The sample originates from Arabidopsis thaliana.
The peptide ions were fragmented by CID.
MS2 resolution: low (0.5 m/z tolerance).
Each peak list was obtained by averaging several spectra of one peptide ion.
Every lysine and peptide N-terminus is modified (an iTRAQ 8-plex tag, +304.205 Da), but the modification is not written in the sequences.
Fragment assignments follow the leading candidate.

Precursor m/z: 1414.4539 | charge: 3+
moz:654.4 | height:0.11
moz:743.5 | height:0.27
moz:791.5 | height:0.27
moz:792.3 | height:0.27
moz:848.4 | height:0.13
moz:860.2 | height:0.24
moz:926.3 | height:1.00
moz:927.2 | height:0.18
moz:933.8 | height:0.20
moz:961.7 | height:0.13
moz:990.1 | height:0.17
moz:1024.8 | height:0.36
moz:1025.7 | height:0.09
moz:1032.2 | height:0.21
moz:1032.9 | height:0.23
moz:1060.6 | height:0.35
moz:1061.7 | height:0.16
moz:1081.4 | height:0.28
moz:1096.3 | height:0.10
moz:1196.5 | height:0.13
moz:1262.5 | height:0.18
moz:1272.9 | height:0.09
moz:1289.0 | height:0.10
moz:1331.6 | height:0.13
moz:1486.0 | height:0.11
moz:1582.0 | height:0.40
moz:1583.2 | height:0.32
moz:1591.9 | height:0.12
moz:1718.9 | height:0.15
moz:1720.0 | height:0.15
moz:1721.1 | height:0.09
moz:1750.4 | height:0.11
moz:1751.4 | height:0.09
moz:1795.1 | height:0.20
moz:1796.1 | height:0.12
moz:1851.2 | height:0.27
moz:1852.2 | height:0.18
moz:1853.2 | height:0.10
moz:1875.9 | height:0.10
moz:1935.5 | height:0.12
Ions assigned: y7 743.5 | y12 1582.0 | y12^2+ 791.5 | y15 +GVL 1851.2 | y15^2+ 926.3 | y17^2+ +PN[Deamidated] 1032.2 | y21^2+ 1262.5 | b3 +FSD 654.4 | b5 +GH 848.4 | b6 +I 961.7 | b7 +V 1060.6 | b13 1718.9 | b13^2+ 860.2 | b14^2+ +F 933.8 | b15^2+ +I 990.1 | b19^2+ 1196.5 | b27^2+ 1750.4 | b16-H2O^2+ 1024.8 | b17-H2O^2+ 1081.4 | b7 isotope 1061.7 | y12 isotope 1583.2 | b13 isotope 1720.0
Match: FSDGHIVPDFIADFISIPN[Deamidated]GVLPPVLKPGVDISR, probability 90%
Mods: deamidation on N19; Formula: C184[13C]14H310N46[15N]2O54; Calculated monoisotopic mass: 4240.3397 Da; Matched intensity: 70%; Bonds covered: 11 of 33; Source protein: GDSL esterase/lipase ESM1 (ESM1, Q9LJG3); Protein's organism: Arabidopsis thaliana; Order not fixed by the main ion series: F1-D3, G4-H5, P8-D13, S16-I17, P18-N19, G20-L22, P23-K27, P28-R34